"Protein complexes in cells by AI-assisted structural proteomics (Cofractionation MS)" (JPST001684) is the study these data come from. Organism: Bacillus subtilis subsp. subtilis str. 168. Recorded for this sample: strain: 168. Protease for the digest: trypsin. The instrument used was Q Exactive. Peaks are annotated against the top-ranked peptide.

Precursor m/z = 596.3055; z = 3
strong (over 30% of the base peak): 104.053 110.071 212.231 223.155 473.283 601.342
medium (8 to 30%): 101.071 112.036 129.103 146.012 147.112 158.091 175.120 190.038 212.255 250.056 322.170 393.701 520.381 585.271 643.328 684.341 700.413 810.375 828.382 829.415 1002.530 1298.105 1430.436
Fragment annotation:
- y1, 175.120
- y5, 473.283
- y6, 601.342
- y7, 700.413
- b5, 585.271
- b6, 684.341
- b8, 828.382
- b8-H2O, 810.375
- a2, 158.091
- imm Q, 101.071
- imm M, 104.053
First choice: NARQDVGSMQVQGGALR (fairly confident)
Modified residues: none
Precursor mass error: +2.4 ppm
Explained intensity: 51%
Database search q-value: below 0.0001
Source protein: Alanine--tRNA ligase (alaS, O34526)
Location: 435-451
Species: Bacillus subtilis
Stretches of unproven order: N1-D5, G7-S8, M9-Q10, G13-L16